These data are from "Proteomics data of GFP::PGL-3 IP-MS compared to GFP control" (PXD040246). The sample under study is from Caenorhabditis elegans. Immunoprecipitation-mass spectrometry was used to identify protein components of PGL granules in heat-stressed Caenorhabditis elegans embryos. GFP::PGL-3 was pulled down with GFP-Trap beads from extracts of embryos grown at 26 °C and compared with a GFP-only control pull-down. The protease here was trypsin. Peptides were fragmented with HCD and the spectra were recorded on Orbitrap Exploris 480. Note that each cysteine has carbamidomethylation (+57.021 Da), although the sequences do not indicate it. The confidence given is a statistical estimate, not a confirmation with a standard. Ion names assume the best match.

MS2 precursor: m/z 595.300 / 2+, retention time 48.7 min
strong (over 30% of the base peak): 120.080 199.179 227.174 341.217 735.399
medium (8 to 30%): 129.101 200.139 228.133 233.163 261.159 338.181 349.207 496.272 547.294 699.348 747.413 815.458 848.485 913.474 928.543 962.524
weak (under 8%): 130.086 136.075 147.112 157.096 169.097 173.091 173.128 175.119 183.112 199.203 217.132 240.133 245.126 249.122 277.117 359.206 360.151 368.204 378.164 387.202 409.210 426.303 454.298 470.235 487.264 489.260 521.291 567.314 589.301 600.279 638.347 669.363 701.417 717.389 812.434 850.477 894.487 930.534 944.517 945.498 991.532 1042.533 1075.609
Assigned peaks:
175.119,y1
338.181,y2
600.279,y4
699.348,y5
812.434,y6
913.474,y7
1042.533,y8
277.117,b2
378.164,b3
360.151,b3-H2O
249.122,a2
120.080,F immonium
136.075,Y immonium
Putative peptide: FETLVFDYR - 99%
Mods: none
Observed mass: 1188.585 Da
Order taken from the database: F6-D7